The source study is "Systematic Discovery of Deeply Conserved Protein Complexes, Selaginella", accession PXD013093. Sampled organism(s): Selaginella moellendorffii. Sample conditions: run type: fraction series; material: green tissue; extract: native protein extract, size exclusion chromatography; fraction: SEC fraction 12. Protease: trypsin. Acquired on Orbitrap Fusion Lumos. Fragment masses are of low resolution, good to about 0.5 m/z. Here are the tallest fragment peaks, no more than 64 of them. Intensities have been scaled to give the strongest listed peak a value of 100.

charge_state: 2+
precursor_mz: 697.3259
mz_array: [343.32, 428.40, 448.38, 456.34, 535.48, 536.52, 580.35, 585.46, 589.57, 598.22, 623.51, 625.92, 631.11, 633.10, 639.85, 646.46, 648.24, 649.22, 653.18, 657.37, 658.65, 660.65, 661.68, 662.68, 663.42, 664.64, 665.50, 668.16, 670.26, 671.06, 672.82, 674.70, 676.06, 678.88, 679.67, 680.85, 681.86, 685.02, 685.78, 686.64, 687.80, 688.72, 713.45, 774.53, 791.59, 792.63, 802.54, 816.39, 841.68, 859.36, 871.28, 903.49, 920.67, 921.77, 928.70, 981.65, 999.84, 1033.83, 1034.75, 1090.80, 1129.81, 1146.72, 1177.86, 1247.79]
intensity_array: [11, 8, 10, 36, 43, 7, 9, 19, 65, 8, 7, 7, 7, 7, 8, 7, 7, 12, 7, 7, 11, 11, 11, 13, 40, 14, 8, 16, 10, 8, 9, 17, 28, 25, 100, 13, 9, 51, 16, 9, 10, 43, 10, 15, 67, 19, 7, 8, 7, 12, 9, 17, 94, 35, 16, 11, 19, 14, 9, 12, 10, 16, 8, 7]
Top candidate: ESSGLEQQSAETK
P(correct): 0.99
Mods: none
Precursor error: +0.3 ppm
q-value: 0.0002
Protein: Uncharacterized protein (SELMODRAFT_448920, D8TB65)
Location: 362-374
Measured neutral mass: 1392.637 Da
Fragment assignments: y8 (920.67) | y7 (791.59) | y11^2 (589.57) | parent-H2O^2 (688.72) | y5 (535.48) | y6 (663.42) | b5-H2O (456.34) | y8 iso1 (921.77) | y7 iso1 (792.63) | b6-H2O (585.46) | b11 (1146.72) | y7-NH3 (774.53) | y9 (1033.83) | y10 (1090.80) | b4-H2O (343.32) | y4 (448.38) | b7-H2O (713.45) | y9 iso1 (1034.75) | y11 (1177.86) | y12^2 (633.10) | y6-NH3 (646.46) | b8-H2O (841.68) | y5 iso1 (536.52)